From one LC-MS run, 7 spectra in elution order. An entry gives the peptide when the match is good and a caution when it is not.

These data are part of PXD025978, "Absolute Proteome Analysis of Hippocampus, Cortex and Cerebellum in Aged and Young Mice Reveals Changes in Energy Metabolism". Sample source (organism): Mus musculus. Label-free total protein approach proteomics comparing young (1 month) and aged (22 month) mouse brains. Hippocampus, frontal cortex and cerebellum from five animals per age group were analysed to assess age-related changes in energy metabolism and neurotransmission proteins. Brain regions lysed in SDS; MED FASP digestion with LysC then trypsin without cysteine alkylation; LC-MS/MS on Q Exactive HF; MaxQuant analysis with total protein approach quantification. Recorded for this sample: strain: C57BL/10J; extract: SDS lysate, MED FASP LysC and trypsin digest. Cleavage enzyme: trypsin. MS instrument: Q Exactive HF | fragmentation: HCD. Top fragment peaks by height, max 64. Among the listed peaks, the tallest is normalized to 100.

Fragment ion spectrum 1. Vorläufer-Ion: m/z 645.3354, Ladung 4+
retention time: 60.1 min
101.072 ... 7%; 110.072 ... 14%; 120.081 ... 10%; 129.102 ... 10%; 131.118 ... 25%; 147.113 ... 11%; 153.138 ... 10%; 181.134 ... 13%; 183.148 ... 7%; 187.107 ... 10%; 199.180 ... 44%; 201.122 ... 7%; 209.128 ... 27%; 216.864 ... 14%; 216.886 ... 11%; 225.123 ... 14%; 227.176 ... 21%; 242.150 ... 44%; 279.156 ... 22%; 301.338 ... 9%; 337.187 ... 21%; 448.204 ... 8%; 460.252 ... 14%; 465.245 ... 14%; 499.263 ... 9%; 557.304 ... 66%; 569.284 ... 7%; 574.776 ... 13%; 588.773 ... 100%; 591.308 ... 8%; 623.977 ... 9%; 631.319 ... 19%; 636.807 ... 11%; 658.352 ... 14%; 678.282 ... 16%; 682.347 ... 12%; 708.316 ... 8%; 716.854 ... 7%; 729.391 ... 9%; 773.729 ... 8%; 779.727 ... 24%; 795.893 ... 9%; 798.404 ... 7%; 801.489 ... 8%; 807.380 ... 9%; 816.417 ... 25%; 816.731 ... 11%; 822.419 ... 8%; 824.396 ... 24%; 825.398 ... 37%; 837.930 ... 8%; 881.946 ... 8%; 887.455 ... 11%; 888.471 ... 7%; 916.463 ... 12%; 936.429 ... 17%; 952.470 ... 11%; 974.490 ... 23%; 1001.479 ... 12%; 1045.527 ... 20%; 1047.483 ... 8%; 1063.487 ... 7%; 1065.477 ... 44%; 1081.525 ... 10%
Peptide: IQLQDAGRLAVCHQASASATPTSRP
Conf.: 90%
Lower-ranked matches: nothing close
Taxon: Mus musculus
Cleavage: one end was not made by the enzyme
Matched peaks:
| m/z | ion |
|---|---|
| 460.252 | y4 |
| 557.304 | y5 |
| 279.156 | y5²⁺ |
| 658.352 | y6 |
| 729.391 | y7 |
| 816.417 | y8 |
| 887.455 | y9 |
| 974.490 | y10 |
| 1045.527 | y11 |
| 779.727 | y23³⁺ |
| 822.419 | y24³⁺ |
| 242.150 | b2 |
| 881.946 | b17²⁺ |
| 798.404 | y8-H2O |
| 225.123 | b2-NH3 |
| 837.930 | b16-NH3²⁺ |
| 916.463 | b18-H2O²⁺ |
| 952.470 | b19-NH3²⁺ |
| 101.072 | imm. Q |
| 110.072 | imm. H |

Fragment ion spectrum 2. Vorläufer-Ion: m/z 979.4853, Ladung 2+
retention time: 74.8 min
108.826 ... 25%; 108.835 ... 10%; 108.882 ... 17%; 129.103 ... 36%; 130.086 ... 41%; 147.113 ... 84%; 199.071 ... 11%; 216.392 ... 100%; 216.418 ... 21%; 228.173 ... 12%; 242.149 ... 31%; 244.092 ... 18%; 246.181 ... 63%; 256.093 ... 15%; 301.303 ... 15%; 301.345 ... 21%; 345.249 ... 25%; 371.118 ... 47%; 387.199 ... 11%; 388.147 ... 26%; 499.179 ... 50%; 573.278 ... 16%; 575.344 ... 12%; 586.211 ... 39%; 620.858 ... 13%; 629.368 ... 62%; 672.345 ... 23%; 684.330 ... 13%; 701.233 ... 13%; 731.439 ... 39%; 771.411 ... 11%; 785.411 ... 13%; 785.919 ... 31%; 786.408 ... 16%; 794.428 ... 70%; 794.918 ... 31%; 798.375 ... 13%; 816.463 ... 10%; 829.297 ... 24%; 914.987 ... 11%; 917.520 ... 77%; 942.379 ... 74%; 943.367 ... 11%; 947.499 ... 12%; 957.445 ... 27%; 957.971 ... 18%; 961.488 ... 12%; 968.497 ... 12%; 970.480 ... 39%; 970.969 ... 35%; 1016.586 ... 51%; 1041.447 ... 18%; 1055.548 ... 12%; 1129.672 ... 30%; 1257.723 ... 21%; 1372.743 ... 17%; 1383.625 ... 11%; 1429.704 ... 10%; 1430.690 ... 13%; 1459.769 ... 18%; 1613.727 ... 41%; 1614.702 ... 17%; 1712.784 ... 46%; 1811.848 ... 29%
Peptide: TN[Ammonia-loss]GDQSDQLVWRTEVVK
Conf.: 70%
Lower-ranked matches: nothing close
Matched peaks:
| m/z | ion |
|---|---|
| 147.113 | y1 |
| 246.181 | y2 |
| 345.249 | y3 |
| 575.344 | y5 |
| 731.439 | y6 |
| 917.520 | y7 |
| 1016.586 | y8 |
| 1129.672 | y9 |
| 1257.723 | y10 |
| 629.368 | y10²⁺ |
| 1372.743 | y11 |
| 794.428 | y13²⁺ |
| 199.071 | b2 |
| 256.093 | b3 |
| 371.118 | b4 |
| 499.179 | b5 |
| 586.211 | b6 |
| 701.233 | b7 |
| 829.297 | b8 |
| 942.379 | b9 |
| 1041.447 | b10 |
| 1383.625 | b12 |
| 1613.727 | b14 |
| 1712.784 | b15 |
| 1811.848 | b16 |
| 129.103 | y1-H2O |
| 130.086 | y1-NH3 |
| 228.173 | y2-H2O |
| 620.858 | y10-NH3²⁺ |
| 785.919 | y13-NH3²⁺ |
| 970.480 | parent-H2O²⁺ |
| 970.969 | parent-NH3²⁺ |
| 242.149 | int. QL |
| 244.092 | int. DQ |
| 387.199 | int. RTE |
| 388.147 | int. GDQS |
| 573.278 | int. WRTE |

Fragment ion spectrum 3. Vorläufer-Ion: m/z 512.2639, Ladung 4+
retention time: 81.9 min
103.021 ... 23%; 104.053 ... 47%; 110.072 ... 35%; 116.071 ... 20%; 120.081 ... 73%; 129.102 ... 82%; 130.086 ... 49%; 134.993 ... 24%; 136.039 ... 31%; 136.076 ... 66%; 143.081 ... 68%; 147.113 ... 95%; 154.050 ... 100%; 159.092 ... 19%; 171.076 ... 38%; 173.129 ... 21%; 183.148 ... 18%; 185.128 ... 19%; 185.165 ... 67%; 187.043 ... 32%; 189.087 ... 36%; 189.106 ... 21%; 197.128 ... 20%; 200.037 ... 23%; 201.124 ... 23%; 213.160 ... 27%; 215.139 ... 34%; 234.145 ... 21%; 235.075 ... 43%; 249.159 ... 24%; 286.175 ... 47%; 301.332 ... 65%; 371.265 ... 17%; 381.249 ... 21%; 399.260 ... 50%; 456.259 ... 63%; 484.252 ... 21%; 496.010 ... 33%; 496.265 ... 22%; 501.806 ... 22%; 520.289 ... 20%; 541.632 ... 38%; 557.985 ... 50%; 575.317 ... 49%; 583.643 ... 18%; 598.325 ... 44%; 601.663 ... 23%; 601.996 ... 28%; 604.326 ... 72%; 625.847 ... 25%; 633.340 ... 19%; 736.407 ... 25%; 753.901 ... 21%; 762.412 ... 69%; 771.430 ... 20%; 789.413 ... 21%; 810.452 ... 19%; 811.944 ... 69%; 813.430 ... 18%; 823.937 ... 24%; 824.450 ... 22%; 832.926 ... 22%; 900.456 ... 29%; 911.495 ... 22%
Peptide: SM[Oxidation]STVIRMPDGGFRLFSK with an M+1 precursor
Conf.: 90%
Lower-ranked matches: nothing close
Taxon: Mus musculus
Matched peaks:
| m/z | ion |
|---|---|
| 147.113 | y1 |
| 234.145 | y2 |
| 456.259 | y8²⁺ |
| 762.412 | y13²⁺ |
| 811.944 | y14²⁺ |
| 541.632 | y14³⁺ |
| 575.317 | y15³⁺ |
| 604.326 | y16³⁺ |
| 235.075 | b2 |
| 129.102 | y1-H2O |
| 130.086 | y1-NH3 |
| 753.901 | y13-NH3²⁺ |
| 171.076 | b2-CH4SO |
| 496.010 | parent-CH4SO⁴⁺ |
| 104.053 | imm. M |
| 120.081 | imm. F |
| 496.265 | parent-CH4SO⁴⁺ M+1 |

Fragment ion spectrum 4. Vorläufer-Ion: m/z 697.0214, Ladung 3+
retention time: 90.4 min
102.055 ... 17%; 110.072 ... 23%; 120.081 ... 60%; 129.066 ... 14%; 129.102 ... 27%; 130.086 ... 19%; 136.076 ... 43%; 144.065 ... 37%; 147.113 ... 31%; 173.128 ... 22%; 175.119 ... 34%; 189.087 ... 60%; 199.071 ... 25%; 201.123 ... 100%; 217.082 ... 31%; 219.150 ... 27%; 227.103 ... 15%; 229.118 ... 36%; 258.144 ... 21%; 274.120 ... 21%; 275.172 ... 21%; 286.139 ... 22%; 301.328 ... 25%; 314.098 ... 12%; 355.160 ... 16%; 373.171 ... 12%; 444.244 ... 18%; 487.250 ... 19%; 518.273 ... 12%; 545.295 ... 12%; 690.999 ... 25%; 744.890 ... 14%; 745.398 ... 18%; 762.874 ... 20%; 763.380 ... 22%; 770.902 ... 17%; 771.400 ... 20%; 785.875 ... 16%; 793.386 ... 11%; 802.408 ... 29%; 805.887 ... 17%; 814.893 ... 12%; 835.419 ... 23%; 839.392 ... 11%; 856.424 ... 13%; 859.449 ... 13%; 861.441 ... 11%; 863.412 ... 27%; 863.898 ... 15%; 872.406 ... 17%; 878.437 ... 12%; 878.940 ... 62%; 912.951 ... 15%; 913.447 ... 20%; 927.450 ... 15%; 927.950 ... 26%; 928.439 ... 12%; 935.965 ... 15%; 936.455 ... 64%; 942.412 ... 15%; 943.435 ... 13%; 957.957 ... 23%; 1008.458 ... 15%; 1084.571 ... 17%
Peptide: DLGSLN[Deamidated]GTFVNDVRIPDQK
Conf.: 98%
Lower-ranked matches: nothing close
Taxon: Mus musculus
Matched peaks:
| m/z | ion |
|---|---|
| 147.113 | y1 |
| 275.172 | y2 |
| 487.250 | y4 |
| 1084.571 | y9 |
| 744.890 | y13²⁺ |
| 802.408 | y14²⁺ |
| 229.118 | b2 |
| 286.139 | b3 |
| 373.171 | b4 |
| 129.102 | y1-H2O |
| 130.086 | y1-NH3 |
| 355.160 | b4-H2O |
| 201.123 | a2 |
| 258.144 | a3 |
| 120.081 | imm. F |
| 745.398 | y13²⁺ M+1 |

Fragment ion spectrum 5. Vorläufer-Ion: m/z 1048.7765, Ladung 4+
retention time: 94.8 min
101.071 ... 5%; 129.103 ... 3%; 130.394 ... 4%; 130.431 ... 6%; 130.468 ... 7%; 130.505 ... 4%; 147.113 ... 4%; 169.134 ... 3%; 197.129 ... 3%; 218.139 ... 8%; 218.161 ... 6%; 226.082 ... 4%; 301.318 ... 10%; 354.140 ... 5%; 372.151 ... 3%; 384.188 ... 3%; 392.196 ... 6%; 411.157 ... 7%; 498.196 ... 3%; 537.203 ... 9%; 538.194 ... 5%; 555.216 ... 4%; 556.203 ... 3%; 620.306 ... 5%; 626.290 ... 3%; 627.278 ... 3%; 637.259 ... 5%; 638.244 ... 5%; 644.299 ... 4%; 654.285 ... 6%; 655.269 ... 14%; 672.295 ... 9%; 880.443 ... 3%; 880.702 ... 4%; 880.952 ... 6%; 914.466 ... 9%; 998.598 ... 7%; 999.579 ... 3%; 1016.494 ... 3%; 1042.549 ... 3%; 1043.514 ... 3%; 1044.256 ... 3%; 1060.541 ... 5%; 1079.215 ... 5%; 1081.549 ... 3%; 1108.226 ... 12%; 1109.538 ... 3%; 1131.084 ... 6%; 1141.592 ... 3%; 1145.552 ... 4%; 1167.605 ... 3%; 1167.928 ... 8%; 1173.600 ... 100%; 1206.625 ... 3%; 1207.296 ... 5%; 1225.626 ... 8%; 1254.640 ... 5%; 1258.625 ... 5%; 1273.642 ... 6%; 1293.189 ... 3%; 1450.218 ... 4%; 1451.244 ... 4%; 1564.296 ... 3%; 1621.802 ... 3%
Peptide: ENQGSGVPVSGPNLSTTRPIQQDLGRQDLPLAEDLDNMK with an M+2 precursor
Conf.: 85%
Lower-ranked matches: nothing close
Taxon: Mus musculus
Matched peaks:
| m/z | ion |
|---|---|
| 147.113 | y1 |
| 392.196 | y3 |
| 620.306 | y5 |
| 1145.552 | y10 |
| 1258.625 | y11 |
| 914.466 | y16²⁺ |
| 1079.215 | y29³⁺ |
| 1108.226 | y30³⁺ |
| 1173.600 | y32³⁺ |
| 1206.625 | y33³⁺ |
| 1225.626 | y34³⁺ |
| 1254.640 | y35³⁺ |
| 1273.642 | y36³⁺ |
| 372.151 | b3 |
| 672.295 | b7 |
| 1060.541 | b21²⁺ |
| 129.103 | y1-H2O |
| 226.082 | b2-H2O |
| 354.140 | b3-H2O |
| 411.157 | b4-H2O |
| 498.196 | b5-H2O |
| 555.216 | b6-H2O |
| 556.203 | b6-NH3 |
| 654.285 | b7-H2O |
| 655.269 | b7-NH3 |
| 644.299 | a7 |
| 169.134 | int. VP-CO |
| 197.129 | int. VP |
| 101.071 | imm. Q |

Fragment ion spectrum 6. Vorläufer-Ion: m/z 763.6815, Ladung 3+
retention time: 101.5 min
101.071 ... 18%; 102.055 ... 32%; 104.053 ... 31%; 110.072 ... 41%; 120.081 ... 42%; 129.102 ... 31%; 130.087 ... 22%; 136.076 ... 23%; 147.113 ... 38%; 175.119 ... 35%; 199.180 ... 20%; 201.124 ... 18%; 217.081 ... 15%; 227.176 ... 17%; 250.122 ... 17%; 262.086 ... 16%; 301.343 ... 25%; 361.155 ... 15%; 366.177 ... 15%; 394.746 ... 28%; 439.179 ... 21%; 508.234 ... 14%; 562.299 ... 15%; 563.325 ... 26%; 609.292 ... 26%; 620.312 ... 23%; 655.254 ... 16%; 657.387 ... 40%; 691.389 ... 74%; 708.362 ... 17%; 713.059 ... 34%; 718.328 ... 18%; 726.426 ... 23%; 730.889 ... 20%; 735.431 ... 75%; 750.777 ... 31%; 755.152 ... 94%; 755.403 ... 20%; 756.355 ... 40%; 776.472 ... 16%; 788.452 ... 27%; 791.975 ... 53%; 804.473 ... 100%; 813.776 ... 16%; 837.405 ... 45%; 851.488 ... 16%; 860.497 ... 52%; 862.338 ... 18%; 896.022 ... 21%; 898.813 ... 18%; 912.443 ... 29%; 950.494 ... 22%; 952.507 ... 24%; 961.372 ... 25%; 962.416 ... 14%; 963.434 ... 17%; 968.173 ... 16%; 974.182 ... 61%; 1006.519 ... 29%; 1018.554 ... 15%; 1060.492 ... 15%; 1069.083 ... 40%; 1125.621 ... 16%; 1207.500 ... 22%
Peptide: EHVTLQELMDEDDILQECK with an M+1 precursor
Conf.: 90%
Lower-ranked matches: nothing close
Taxon: Mus musculus
Matched peaks:
| m/z | ion |
|---|---|
| 147.113 | y1 |
| 250.122 | y2 |
| 620.312 | y5 |
| 963.434 | y8 |
| 1207.500 | y10 |
| 366.177 | b3 |
| 708.362 | b6 |
| 837.405 | b7 |
| 950.494 | b8 |
| 129.102 | y1-H2O |
| 130.087 | y1-NH3 |
| 361.155 | y3-H2O |
| 562.299 | b5-H2O |
| 102.055 | a1 |
| 101.071 | imm. Q |
| 104.053 | imm. M |
| 110.072 | imm. H |

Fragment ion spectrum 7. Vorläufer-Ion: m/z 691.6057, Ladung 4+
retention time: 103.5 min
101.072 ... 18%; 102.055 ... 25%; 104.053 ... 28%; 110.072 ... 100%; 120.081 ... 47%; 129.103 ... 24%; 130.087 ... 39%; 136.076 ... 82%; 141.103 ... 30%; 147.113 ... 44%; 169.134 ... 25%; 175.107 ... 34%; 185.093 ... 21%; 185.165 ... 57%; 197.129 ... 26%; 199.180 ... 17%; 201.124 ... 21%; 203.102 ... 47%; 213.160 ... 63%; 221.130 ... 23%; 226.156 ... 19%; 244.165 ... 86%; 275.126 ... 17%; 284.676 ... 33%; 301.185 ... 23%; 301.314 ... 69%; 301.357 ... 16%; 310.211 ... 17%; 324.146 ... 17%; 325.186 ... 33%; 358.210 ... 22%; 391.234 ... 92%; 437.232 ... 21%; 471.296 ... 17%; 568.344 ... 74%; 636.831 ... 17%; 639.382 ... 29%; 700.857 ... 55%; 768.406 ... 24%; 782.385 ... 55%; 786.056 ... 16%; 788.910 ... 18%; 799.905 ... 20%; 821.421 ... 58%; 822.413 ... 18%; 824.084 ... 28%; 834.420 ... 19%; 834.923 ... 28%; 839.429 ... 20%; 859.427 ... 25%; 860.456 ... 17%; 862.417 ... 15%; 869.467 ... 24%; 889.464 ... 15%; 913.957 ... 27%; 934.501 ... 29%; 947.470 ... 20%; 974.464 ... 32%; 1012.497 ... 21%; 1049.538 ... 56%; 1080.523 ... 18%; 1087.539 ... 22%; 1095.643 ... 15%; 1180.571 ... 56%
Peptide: TPPQRPPPQGCLQYILDCN[Deamidated]GIAVGPK
Conf.: 80%
Lower-ranked matches: nothing close
Matched peaks:
| m/z | ion |
|---|---|
| 147.113 | y1 |
| 244.165 | y2 |
| 301.185 | y3 |
| 471.296 | y5 |
| 859.427 | y9 |
| 974.464 | y10 |
| 1087.539 | y11 |
| 636.831 | b12²⁺ |
| 700.857 | b13²⁺ |
| 782.385 | b14²⁺ |
| 129.103 | y1-H2O |
| 130.087 | y1-NH3 |
| 226.156 | y2-H2O |
| 325.186 | int. AVGP |
| 101.072 | imm. Q |
| 136.076 | imm. Y |